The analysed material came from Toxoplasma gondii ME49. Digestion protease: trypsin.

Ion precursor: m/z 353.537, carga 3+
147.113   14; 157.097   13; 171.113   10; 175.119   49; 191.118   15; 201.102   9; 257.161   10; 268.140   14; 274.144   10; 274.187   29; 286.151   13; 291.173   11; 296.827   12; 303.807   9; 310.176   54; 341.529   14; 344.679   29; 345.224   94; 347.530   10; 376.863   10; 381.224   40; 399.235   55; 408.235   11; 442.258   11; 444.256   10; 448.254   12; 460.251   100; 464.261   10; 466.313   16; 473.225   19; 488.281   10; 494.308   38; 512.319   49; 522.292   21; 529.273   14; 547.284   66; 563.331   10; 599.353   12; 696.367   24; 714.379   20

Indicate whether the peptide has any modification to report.
The answer is no.

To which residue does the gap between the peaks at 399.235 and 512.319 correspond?
Spacing 113.084 -> leucine or isoleucine (L/I), residue mass 113.084.

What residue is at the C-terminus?
Arginine (R)

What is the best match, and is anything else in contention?
#1 ERILSDAVR [99%]

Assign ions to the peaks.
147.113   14 [unassigned]; 157.097   13 [unassigned]; 171.113   10 [internal AV]; 175.119   49 [y1]; 191.118   15 [b3-18^2]; 201.102   9 [unassigned]; 257.161   10 [y2-17]; 268.140   14 [b2-18]; 274.144   10 [y5^2]; 274.187   29 [y2]; 286.151   13 [b2]; 291.173   11 [b5-18^2]; 296.827   12 [unassigned]; 303.807   9 [unassigned]; 310.176   54 [unassigned]; 341.529   14 [unassigned]; 344.679   29 [unassigned]; 345.224   94 [y3]; 347.530   10 [precursor-18^3]; 376.863   10 [unassigned]; 381.224   40 [b3-18]; 399.235   55 [b3]; 408.235   11 [unassigned]; 442.258   11 [unassigned]; 444.256   10 [unassigned]; 448.254   12 [unassigned]; 460.251   100 [y4]; 464.261   10 [unassigned]; 466.313   16 [unassigned]; 473.225   19 [unassigned]; 488.281   10 [unassigned]; 494.308   38 [b4-18]; 512.319   49 [b4]; 522.292   21 [unassigned]; 529.273   14 [y5-18]; 547.284   66 [y5]; 563.331   10 [unassigned]; 599.353   12 [b5]; 696.367   24 [b6-18]; 714.379   20 [b6]

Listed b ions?
b2, b3, b4, b5 and b6.